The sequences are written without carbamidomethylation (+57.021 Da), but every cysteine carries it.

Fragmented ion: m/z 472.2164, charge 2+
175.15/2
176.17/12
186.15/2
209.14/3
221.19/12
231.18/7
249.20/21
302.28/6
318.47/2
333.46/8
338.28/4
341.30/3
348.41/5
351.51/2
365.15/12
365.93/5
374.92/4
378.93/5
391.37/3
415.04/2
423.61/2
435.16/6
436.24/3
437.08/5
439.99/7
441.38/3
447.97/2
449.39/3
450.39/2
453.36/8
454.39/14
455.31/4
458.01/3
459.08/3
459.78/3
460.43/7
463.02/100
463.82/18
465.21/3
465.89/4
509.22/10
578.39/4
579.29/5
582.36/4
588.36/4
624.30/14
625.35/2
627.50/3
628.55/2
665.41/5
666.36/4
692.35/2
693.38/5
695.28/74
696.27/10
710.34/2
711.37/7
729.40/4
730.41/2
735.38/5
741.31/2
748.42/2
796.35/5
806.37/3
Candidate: FTADGNYR
Certainty: 99%
Modified residues: none | Theoretical neutral mass: 942.4195 Da | Precursor error: -1.4 ppm | Intensity explained: 52% | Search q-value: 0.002 | Measured neutral mass: 942.418 Da
Peak assignments: 463.02 prec-H2O++; 695.28 y6; 249.20 b2; 624.30 y5; 221.19 a2; 696.27 y6 13C; 509.22 y4; 231.18 b2-H2O; 796.35 y7; 338.28 y2; 175.15 y1; 625.35 y5 13C

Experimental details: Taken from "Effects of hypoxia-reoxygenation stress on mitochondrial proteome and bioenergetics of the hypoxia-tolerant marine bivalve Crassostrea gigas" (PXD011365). The specimen is from Magallana gigas. The sample: material: gill mitochondria; extract: phosphoprotein-enriched mitochondrial proteins. Proteins were cut into peptides with trypsin. Expect fragment mass errors of up to 0.5 m/z.